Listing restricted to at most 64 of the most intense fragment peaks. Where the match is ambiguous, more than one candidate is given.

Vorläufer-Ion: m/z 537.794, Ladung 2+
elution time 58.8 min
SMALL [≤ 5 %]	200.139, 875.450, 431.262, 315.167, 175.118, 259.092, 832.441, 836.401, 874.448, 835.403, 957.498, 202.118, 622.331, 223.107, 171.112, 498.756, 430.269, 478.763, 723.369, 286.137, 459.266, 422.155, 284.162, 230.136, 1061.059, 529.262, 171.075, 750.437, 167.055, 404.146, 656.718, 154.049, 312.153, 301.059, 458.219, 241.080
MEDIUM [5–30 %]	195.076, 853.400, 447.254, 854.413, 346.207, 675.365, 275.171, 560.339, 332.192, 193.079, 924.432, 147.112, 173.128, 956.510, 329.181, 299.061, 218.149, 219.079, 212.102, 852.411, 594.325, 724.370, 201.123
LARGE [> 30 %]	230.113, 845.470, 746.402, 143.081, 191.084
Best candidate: TQVADLTAGAK (99%)
PTMs: none
Formula: C45H79N13O17
Theoretical neutral mass: 1073.5717 Da
Backbone bonds with an ion: 9 of 10
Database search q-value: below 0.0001
Organism: Bdellovibrio bacteriovorus
Neutral mass: 1073.573 Da
Residues the ladder does not order: T1-Q2
Interpreted peaks: {"230.113": "b2", "845.470": "y9", "746.402": "y8", "447.254": "y5", "346.207": "y4", "675.365": "y7", "275.171": "y3", "560.339": "y6", "147.112": "y1", "956.510": "y10-NH3", "329.181": "b3", "218.149": "y2", "212.102": "b2-H2O", "201.123": "y2-NH3", "200.139": "y2-H2O", "202.118": "a2", "171.112": "int(VA)", "286.137": "int(VAD)", "312.153": "b3-NH3"}

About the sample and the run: Conditions of this sample: organism: Bdellovibrio bacteriovorus; material: cells; extract: whole cell extract; method: Q Exactive, HCD, 120 min gradient. The proteins had been digested by trypsin. Fragmentation used: HCD.